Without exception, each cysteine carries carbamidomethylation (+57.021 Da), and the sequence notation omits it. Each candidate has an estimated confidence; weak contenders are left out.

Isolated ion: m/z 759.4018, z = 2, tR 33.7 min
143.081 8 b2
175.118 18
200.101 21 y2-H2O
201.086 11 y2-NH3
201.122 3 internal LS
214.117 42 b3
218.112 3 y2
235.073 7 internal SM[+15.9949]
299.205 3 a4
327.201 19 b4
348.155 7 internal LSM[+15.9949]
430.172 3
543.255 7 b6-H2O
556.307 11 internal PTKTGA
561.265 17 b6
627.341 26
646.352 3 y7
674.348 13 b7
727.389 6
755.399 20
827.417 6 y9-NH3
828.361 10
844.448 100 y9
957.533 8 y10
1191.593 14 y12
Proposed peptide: AAALSM[+15.9949]IPTKTGAAQA - 0.90
PTMs: oxidation on M6; Formula: C64H112N18O22S; Calculated mass: 1516.7919 Da; Precursor mass error: -1.9 ppm; Neutral mass: 1516.789 Da; Peptide ends: one end was not made by the enzyme; Residues the ladder does not order: S5-M6, P8-T9, K10-A14, Q15-A16

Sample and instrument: Digestion was done with trypsin. Mass spectrometer used: Q Exactive.